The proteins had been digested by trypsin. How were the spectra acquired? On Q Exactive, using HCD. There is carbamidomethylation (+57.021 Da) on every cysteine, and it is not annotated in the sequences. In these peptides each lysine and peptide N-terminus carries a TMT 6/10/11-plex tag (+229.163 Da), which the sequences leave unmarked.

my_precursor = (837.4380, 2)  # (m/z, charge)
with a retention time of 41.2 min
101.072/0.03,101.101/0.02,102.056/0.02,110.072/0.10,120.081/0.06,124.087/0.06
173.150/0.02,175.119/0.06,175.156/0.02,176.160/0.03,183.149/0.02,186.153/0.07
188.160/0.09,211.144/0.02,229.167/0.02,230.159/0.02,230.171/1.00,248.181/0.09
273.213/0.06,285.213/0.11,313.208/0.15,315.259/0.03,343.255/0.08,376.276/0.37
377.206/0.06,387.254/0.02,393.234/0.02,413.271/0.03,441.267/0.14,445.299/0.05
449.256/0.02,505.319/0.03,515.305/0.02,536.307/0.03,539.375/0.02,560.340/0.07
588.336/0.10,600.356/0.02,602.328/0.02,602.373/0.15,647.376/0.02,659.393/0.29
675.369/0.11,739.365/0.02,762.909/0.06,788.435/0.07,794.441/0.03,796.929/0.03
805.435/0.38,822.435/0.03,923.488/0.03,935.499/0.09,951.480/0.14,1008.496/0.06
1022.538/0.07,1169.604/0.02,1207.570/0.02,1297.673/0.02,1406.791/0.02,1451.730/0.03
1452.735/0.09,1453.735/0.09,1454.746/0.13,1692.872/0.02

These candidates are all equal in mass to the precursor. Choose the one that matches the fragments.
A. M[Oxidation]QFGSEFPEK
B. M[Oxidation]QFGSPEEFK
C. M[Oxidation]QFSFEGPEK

The answer is C. b and y ions matched in the spectrum: 7 for A, 5 for B and 11 for C.

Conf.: 99%
Fragment annotation: immonium Q = 101.07 | immonium E = 102.06 | immonium F = 120.08 | tag ion = 230.17 | y1 = 376.28 | b1 = 377.21 | b2-CH4SO = 441.27 | y2 = 505.32 | b3-CH4SO = 588.34 | y3 = 602.37 | y4 = 659.39 | b4-CH4SO = 675.37 | b4 = 739.37 | y5 = 788.44 | precursor-CH4SO^2+ = 805.44 | b5-CH4SO = 822.44 | y6 = 935.50 | b6-CH4SO = 951.48 | b7-CH4SO = 1008.50 | y7 = 1022.54 | y8 = 1169.60 | y9 = 1297.67